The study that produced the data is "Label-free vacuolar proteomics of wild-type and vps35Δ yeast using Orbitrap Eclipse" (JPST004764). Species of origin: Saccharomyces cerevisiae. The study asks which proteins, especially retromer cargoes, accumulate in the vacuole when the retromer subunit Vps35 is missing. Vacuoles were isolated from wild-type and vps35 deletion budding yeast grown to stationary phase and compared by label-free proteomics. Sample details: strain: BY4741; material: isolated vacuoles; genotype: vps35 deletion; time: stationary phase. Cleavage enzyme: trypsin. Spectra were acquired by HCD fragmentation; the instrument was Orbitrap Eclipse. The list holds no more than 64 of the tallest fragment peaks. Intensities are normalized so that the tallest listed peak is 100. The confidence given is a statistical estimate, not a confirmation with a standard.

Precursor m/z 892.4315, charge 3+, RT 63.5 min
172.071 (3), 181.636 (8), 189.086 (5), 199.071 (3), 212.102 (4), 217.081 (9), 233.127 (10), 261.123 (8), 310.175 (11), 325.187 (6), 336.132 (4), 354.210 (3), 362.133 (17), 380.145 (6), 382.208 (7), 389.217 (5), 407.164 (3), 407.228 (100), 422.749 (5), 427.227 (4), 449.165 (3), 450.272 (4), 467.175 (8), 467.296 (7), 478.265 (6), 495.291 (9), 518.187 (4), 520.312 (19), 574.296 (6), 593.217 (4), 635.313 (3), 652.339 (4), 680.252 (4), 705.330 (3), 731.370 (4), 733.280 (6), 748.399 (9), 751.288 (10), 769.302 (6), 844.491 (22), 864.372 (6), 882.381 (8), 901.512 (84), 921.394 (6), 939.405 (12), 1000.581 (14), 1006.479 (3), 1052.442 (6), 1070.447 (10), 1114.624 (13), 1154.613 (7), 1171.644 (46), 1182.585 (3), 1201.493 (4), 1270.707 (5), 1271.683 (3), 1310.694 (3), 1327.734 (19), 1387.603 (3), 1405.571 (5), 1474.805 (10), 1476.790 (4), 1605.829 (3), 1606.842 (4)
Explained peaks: 172.071 [GN internal]; 189.086 [a2+]; 199.071 [b2-H2O+]; 212.102 [PN internal]; 217.081 [b2+]; 233.127 [PY-CO internal]; 261.123 [PY internal]; 310.175 [y2+]; 325.187 [PNL internal]; 362.133 [b3-H2O+]; 380.145 [b3+]; 382.208 [GPNL internal]; 389.217 [y3-H2O+]; 407.228 [y3+]; 422.749 [y7++]; 449.165 [b4-H2O+]; 467.175 [b4+]; 520.312 [y4+]; 593.217 [b6-H2O+]; 680.252 [b7-H2O+]; 751.288 [b8-H2O+]; 769.302 [b8+]; 844.491 [y7+]; 864.372 [b9-H2O+]; 882.381 [b9+]; 901.512 [y8+]; 921.394 [b10-H2O+]; 939.405 [b10+]; 1000.581 [y9+]; 1052.442 [b11-H2O+]; 1070.447 [b11+]; 1114.624 [y10+]; 1154.613 [y11-NH3+]; 1171.644 [y11+]; 1201.493 [b12+]; 1270.707 [y12+]; 1327.734 [y13+]; 1405.571 [b14+]; 1474.805 [y14+]; 1605.829 [y15+]; 1606.842 [y15+ 13C]
Match: DTYSSGSALGMMFGVGNVGPNLLPYK (very strong)
Mods: none; Cleavages seen: 18 of 25; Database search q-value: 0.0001; Protein match: Vacuolar protein sorting/targeting protein VPS10 (PEP1, P32319); Protein's organism: Saccharomyces cerevisiae; Measured neutral mass: 2674.273 Da; Residues the ladder does not order: D1-T2, S5-A8, P20-L22, Y25-K26